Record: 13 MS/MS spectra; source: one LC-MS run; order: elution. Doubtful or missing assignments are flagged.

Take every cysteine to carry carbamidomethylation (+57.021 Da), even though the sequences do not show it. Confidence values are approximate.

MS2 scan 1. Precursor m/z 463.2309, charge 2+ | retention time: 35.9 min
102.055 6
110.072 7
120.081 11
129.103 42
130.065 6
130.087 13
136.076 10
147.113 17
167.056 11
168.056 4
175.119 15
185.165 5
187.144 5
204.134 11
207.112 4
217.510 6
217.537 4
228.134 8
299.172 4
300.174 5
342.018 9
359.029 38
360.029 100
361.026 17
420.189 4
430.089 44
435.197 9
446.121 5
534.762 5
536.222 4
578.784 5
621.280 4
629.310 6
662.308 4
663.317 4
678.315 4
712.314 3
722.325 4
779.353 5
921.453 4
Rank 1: RYDWTGK
How sure: confident
Alternatives: nothing close
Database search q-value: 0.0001 | Protein match: Frataxin, mitochondrial (FXN, Q16595) | Protein's organism: Homo sapiens | Residues the ladder does not order: R1-D3
Peaks accounted for: 147.11 -> y1 | 204.13 -> y2 | 435.20 -> b3 | 621.28 -> b4 | 722.33 -> b5 | 779.35 -> b6 | 129.10 -> y1-18 | 130.09 -> y1-17 | 136.08 -> imm Y

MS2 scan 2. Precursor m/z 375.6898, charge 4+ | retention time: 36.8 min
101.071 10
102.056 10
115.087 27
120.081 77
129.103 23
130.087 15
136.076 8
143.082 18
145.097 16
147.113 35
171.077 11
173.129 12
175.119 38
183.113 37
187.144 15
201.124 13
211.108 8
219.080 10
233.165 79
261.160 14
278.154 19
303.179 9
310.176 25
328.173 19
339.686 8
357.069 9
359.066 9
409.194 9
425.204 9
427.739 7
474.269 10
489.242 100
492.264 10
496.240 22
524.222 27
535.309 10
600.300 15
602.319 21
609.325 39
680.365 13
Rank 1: TAQSEETRVWHR
How sure: fairly confident
Alternatives: nothing close
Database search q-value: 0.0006 | Protein match: Calcium/calmodulin-dependent protein kinase type II subunit alpha (CAMK2A, Q9UQM7) | Protein's organism: Homo sapiens | Residues the ladder does not order: T1-Q3, S4-E5, T7-H11
Peaks accounted for: 175.12 -> y1 | 427.74 -> y6(2+) | 492.26 -> y7(2+) | 600.30 -> y9(2+) | 145.10 -> a2 | 101.07 -> imm Q | 102.06 -> imm E

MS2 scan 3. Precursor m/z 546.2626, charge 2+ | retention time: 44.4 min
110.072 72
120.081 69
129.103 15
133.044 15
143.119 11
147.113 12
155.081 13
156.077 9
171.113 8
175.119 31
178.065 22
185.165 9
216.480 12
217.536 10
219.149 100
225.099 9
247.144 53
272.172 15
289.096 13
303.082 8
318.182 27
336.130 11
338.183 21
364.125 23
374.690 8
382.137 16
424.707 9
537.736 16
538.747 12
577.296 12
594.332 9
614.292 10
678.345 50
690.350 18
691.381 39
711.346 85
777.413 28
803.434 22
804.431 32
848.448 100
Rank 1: CQLSAEEVR
How sure: fairly confident
Alternatives: nothing close
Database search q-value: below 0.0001 | Protein match: Phospholipid transfer protein C2CD2L (C2CD2L, O14523) | Protein's organism: Homo sapiens | Residues the ladder does not order: C1-Q2, S4-V8
Peaks accounted for: 175.12 -> y1 | 690.35 -> y6 | 803.43 -> y7 | 289.10 -> b2 | 133.04 -> a1

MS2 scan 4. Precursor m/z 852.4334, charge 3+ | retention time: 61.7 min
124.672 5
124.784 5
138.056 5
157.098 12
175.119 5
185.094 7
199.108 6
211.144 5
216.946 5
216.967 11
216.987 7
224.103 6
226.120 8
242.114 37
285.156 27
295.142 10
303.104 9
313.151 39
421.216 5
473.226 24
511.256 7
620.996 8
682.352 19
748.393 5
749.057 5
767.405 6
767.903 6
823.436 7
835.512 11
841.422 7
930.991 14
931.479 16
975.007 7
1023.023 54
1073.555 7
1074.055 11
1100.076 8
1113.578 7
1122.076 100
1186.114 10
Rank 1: SPGAPTPSPMVAQGTQTPHRPSTPR
How sure: fairly confident
Alternatives: nothing close
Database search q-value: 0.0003 | Protein match: Protein bassoon (BSN, Q9UPA5) | Protein's organism: Homo sapiens | Residues the ladder does not order: S1-P2, P7-S8, P9-V11, A12-P24
Peaks accounted for: 175.12 -> y1 | 767.41 -> y14(2+) | 930.99 -> y17(2+) | 1023.02 -> y19(2+) | 1073.56 -> y20(2+) | 1122.08 -> y21(2+) | 1186.11 -> y23(2+) | 185.09 -> b2 | 242.11 -> b3 | 313.15 -> b4 | 511.26 -> b6 | 1113.58 -> y21-17(2+) | 224.10 -> b3-18 | 295.14 -> b4-18 | 157.10 -> a2 | 285.16 -> a4 | 199.11 -> int PT | 226.12 -> int PGA | 767.90 -> y14(2+) isotope | 1074.06 -> y20(2+) isotope

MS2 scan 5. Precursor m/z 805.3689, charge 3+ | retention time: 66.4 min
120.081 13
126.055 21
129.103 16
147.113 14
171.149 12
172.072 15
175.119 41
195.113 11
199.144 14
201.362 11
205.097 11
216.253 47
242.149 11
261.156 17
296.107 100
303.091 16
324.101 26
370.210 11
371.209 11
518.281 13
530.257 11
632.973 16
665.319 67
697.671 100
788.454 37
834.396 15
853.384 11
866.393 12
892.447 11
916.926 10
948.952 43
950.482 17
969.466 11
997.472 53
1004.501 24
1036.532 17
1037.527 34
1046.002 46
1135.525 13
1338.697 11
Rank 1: CYPPPSVQSCPHGLGSTDNVNK
How sure: fairly confident
Alternatives: nothing close
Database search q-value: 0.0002 | Protein match: Plexin-A1 (PLXNA1, Q9UIW2) | Protein's organism: Homo sapiens | Residues the ladder does not order: C1-Y2, P5-H12, G13-L14, G15-V20
Peaks accounted for: 147.11 -> y1 | 261.16 -> y2 | 834.40 -> y8 | 1004.50 -> y10 | 948.95 -> y18(2+) | 997.47 -> y19(2+) | 665.32 -> y19(3+) | 1046.00 -> y20(2+) | 697.67 -> y20(3+) | 324.10 -> b2 | 129.10 -> y1-18 | 296.11 -> a2

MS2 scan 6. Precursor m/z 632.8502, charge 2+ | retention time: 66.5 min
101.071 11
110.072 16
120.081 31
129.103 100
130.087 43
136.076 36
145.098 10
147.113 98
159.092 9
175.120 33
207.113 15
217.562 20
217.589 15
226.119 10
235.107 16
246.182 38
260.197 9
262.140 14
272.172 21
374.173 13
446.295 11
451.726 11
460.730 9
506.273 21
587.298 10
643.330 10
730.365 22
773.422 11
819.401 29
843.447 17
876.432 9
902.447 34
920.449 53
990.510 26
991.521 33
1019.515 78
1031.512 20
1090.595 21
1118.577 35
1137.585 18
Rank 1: AALRDYETVVK
How sure: fairly confident
Alternatives: nothing close
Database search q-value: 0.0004 | Protein match: Serine/threonine-protein phosphatase 5 (PPP5C, P53041) | Protein's organism: Homo sapiens | Residues the ladder does not order: A1-E7
Peaks accounted for: 147.11 -> y1 | 246.18 -> y2 | 446.30 -> y4 | 819.40 -> b7 | 920.45 -> b8 | 460.73 -> b8(2+) | 1019.52 -> b9 | 1118.58 -> b10 | 129.10 -> y1-18 | 130.09 -> y1-17 | 991.52 -> y8-18 | 902.45 -> b8-18 | 451.73 -> b8-18(2+) | 1090.60 -> a10 | 136.08 -> imm Y

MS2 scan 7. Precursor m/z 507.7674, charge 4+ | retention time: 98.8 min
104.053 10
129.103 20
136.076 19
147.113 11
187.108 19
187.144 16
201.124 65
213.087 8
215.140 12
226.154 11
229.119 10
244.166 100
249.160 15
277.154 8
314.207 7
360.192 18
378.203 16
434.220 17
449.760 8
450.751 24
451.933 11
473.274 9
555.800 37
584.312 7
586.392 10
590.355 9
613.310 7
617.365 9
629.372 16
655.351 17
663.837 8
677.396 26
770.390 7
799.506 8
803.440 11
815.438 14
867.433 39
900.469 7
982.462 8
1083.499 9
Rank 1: DIEAMDPSILKGEPATGKR
How sure: tentative
Alternatives: nothing close
Peaks accounted for: 629.37 -> y6 | 815.44 -> y8 | 677.40 -> y13(2+) | 451.93 -> y13(3+) | 900.47 -> y17(2+) | 229.12 -> b2 | 201.12 -> a2 | 314.21 -> int SIL | 104.05 -> imm M

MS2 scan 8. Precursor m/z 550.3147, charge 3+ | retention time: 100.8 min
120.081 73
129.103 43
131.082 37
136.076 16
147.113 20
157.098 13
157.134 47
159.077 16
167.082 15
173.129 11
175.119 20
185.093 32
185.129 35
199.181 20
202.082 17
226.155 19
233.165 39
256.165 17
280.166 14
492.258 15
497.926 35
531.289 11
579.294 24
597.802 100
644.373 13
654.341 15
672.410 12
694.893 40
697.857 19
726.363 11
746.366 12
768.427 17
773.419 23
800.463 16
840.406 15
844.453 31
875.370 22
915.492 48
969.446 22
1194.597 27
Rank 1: LFSNLKDNLKDTLK
How sure: tentative
Alternatives: nothing close
Peaks accounted for: 147.11 -> y1 | 694.89 -> y12(2+) | 768.43 -> y13(2+) | 129.10 -> y1-18 | 233.17 -> a2 | 120.08 -> imm F

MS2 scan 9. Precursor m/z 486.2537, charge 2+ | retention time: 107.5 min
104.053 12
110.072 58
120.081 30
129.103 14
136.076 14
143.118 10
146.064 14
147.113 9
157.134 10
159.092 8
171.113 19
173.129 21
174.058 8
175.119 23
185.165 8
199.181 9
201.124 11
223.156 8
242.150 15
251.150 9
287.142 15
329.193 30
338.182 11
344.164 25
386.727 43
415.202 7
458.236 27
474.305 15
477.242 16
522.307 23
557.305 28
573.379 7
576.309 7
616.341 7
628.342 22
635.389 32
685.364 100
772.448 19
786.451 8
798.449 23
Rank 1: (+42.01)-MLGAVEGPR
How sure: confident
Alternatives: nothing close
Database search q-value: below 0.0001 | Protein match: Calcium/calmodulin-dependent protein kinase type 1 (CAMK1, Q14012) | Protein's organism: Homo sapiens | Residues the ladder does not order: G7-P8
Peaks accounted for: 175.12 -> y1 | 329.19 -> y3 | 458.24 -> y4 | 557.31 -> y5 | 628.34 -> y6 | 685.36 -> y7 | 798.45 -> y8 | 174.06 -> b1 | 287.14 -> b2 | 344.16 -> b3 | 415.20 -> b4 | 146.06 -> a1 | 143.12 -> int LG-28 | 171.11 -> int LG | 242.15 -> int LGA | 104.05 -> imm M

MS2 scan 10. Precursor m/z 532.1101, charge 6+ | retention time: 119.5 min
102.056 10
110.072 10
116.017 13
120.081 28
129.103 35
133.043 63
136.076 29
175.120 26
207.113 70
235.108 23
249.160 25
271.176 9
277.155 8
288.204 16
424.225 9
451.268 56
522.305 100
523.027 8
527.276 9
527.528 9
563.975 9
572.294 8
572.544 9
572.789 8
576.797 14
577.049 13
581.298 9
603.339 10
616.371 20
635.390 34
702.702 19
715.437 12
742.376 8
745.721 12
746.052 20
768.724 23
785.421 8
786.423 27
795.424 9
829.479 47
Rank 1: NSKPVHTTILNPHIHLMGDESACIAYIR
How sure: fairly confident
Alternatives: nothing close
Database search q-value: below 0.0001 | Protein match: Calcium/calmodulin-dependent protein kinase type II subunit alpha (CAMK2A, Q9UQM7) | Protein's organism: Homo sapiens | Residues the ladder does not order: N1-N11, P12-H15, L16-D19, S21-A22
Peaks accounted for: 175.12 -> y1 | 288.20 -> y2 | 451.27 -> y3 | 522.31 -> y4 | 635.39 -> y5 | 795.42 -> y6 | 603.34 -> b11(2+) | 563.98 -> b15(3+) | 702.70 -> b19(3+) | 745.72 -> b20(3+) | 271.18 -> y2-17 | 424.23 -> b8-18(2+) | 102.06 -> imm E | 110.07 -> imm H | 133.04 -> imm C(cam) | 136.08 -> imm Y | 746.05 -> b20(3+) isotope

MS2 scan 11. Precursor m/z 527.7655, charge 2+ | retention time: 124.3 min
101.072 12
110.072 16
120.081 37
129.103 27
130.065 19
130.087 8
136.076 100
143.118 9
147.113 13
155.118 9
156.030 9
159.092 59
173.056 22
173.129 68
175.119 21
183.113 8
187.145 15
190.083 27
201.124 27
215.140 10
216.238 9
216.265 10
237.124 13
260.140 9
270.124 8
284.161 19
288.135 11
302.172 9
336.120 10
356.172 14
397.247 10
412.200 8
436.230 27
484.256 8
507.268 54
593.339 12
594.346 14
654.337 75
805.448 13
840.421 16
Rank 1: TVTLWTYNG
How sure: fairly confident
Alternatives: nothing close
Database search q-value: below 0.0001 | Protein match: WD repeat-containing protein 47 (WDR47, O94967) | Protein's organism: Homo sapiens | Residues the ladder does not order: T1-V2, L4-Y7, N8-G9
Peaks accounted for: 190.08 -> y2 | 201.12 -> b2 | 302.17 -> b3 | 173.06 -> y2-17 | 336.12 -> y3-17 | 183.11 -> b2-18 | 284.16 -> b3-18 | 397.25 -> b4-18 | 173.13 -> a2 | 187.15 -> int TL-28 | 215.14 -> int TL | 260.14 -> int WT-28 | 270.12 -> int WT-18 | 288.14 -> int WT | 136.08 -> imm Y | 159.09 -> imm W
Likely co-fragmented peptide: GGTWFAGFGR (2+, m/z 528.26): 175.12 -> y1 | 436.23 -> y4 | 507.27 -> y5 | 654.34 -> y6 | 840.42 -> y7

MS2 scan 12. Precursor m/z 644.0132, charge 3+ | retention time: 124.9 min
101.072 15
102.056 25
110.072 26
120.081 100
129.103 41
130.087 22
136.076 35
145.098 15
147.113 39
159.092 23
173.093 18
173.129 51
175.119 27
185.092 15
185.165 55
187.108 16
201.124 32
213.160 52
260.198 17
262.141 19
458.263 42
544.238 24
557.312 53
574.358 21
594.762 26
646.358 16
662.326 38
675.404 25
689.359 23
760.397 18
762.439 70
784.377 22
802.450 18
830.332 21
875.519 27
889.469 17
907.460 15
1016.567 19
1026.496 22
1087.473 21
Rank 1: VLEPMPSTAEISTSGAVLK
How sure: fairly confident
Alternatives: nothing close
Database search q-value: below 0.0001 | Protein match: Contactin-1 (CNTN1, Q12860) | Protein's organism: Homo sapiens | Residues the ladder does not order: V1-L2, E3-E10, S14-V17
Peaks accounted for: 147.11 -> y1 | 260.20 -> y2 | 574.36 -> y6 | 675.40 -> y7 | 762.44 -> y8 | 875.52 -> y9 | 213.16 -> b2 | 129.10 -> y1-18 | 130.09 -> y1-17 | 907.46 -> y18-17(2+) | 185.17 -> a2 | 102.06 -> imm E

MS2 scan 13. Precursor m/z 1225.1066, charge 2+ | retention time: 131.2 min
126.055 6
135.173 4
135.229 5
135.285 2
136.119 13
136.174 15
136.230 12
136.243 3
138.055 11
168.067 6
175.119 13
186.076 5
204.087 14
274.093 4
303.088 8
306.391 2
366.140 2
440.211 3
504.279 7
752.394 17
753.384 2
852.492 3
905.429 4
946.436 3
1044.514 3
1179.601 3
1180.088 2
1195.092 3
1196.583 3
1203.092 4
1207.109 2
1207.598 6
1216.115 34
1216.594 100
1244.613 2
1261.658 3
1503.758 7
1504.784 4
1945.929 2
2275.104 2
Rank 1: QLQSLTCDLESLRGTNESLER
How sure: fairly confident
Alternatives: nothing close
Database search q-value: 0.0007 | Protein match: Glial fibrillary acidic protein (GFAP, P14136) | Protein's organism: Homo sapiens | Residues the ladder does not order: Q1-D8, L9-E10, S11-R13, G14-E17, S18-E20
Peaks accounted for: 175.12 -> y1 | 504.28 -> y4 | 905.43 -> y8 | 1261.66 -> y11 | 1503.76 -> y13 | 752.39 -> y13(2+) | 946.44 -> b8 | 1945.93 -> b17 | 2275.10 -> b20 | 1044.51 -> y9-17 | 1244.61 -> y11-17 | 440.21 -> b4-17 | 1216.12 -> p-18(2+) | 1216.59 -> p-17(2+)

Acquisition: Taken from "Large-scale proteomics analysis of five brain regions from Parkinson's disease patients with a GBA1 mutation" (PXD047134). Material from Homo sapiens was analysed. Recorded for this sample: material: brain tissue; clinical group: idiopathic Parkinson's disease. Proteolysis: trypsin. Tandem mass spectra were obtained on Q Exactive HF by means of HCD fragmentation.